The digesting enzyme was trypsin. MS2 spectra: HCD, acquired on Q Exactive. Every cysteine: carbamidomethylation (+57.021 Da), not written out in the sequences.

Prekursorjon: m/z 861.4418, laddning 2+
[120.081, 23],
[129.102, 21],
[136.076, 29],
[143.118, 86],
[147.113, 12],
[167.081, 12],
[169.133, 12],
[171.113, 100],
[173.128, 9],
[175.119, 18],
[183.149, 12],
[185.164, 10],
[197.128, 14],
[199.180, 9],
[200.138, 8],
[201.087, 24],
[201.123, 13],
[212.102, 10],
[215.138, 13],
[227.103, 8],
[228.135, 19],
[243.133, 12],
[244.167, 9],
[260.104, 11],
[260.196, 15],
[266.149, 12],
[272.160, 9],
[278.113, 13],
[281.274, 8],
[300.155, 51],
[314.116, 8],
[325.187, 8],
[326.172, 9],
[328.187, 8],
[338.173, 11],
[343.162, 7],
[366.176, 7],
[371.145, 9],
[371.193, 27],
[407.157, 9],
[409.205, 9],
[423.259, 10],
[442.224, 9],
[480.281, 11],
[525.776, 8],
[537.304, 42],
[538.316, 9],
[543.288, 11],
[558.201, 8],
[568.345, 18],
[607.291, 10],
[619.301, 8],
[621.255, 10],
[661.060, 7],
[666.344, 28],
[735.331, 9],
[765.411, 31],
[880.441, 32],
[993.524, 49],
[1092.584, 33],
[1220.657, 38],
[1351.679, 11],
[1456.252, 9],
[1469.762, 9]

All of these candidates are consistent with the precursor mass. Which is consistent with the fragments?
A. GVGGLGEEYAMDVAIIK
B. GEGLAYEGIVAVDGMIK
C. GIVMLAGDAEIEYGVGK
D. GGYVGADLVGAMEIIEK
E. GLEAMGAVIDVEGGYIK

Pick E, GLEAMGAVIDVEGGYIK. Tally of matched b and y ions: 2 for A, 2 for B, 3 for C, 2 for D and 15 for E.

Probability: 0.99
Fragment assignments: 171.113 = b2; 143.118 = a2; 300.155 = b3; 993.524 = y9; 537.304 = y5; 1220.657 = y12; 1092.584 = y10; 880.441 = y8; 765.411 = y7; 136.076 = immonium Y; 666.344 = y6; 371.193 = b4; 201.087 = internal EA; 129.102 = y1-H2O; 228.135 = internal GAV; 260.196 = y2; 215.138 = internal LE-CO; 278.113 = internal GGY; 243.133 = internal LE; 147.113 = y1; 480.281 = y4; 1351.679 = y13; 260.104 = internal AMG; 423.259 = y3; 407.157 = internal EGGY; 272.160 = a3; 328.187 = internal VID; 343.162 = internal VEGG